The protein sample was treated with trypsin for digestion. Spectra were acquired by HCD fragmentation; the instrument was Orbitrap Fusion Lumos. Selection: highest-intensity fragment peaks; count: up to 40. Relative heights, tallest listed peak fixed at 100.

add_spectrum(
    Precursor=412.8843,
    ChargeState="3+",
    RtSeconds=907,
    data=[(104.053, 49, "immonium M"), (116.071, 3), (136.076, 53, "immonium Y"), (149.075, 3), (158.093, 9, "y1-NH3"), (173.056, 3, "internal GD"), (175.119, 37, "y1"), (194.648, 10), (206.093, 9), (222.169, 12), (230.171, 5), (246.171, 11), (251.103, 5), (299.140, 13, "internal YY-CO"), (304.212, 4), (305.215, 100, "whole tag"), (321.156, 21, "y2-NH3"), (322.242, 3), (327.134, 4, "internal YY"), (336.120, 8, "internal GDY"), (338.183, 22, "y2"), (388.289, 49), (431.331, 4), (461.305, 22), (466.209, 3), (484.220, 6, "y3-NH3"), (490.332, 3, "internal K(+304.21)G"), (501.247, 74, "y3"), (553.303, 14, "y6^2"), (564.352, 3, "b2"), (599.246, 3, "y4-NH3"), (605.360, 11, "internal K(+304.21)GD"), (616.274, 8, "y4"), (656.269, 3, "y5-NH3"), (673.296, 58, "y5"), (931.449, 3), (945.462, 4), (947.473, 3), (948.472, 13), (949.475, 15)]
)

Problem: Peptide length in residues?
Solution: The peptide has 7 residues.

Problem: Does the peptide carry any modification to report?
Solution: Yes, it has a TMTpro tag on K2.

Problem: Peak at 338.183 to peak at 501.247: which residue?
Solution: A difference of 163.064 is observed; it matches tyrosine (Y), residue mass 163.063.

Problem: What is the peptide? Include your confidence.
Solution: MK(+304.21)GDYYR
Conf.: high
Not ruled out: none

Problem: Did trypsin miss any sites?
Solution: The chain stayed uncut after K2, which makes 1.

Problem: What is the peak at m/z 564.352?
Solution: The peak at m/z 564.352 comes from b2, that is, the first 2 residues (MK), charge 1+.